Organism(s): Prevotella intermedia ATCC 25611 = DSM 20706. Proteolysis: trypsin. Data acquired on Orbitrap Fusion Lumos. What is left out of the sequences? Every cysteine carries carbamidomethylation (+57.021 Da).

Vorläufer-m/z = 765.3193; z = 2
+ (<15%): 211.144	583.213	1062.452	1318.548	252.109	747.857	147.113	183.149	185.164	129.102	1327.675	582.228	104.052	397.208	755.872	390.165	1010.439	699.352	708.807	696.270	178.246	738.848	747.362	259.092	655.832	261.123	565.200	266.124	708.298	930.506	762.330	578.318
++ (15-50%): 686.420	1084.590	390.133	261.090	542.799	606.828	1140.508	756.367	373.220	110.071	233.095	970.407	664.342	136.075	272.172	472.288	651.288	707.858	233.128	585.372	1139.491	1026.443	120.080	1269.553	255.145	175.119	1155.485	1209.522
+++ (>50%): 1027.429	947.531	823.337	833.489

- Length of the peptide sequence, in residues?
  Number of residues: 13.

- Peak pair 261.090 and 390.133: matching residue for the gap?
  The gap amounts to 129.043; the matching residue is glutamate (E) at residue mass 129.043.

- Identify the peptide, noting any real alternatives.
  MEELGFGN[+0.9840]CTNTR
Assignment confidence: 95%

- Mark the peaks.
  imm M (104.05) | imm F (120.08) | y1+ (175.12) | a2+ (233.10) | b2+ (261.09) | b3+ (390.13) | y5+ (651.29) | y7+ (823.34) | y8+ (970.41) | y9+ (1027.43) | y10+ (1140.51) | y11+ (1269.55)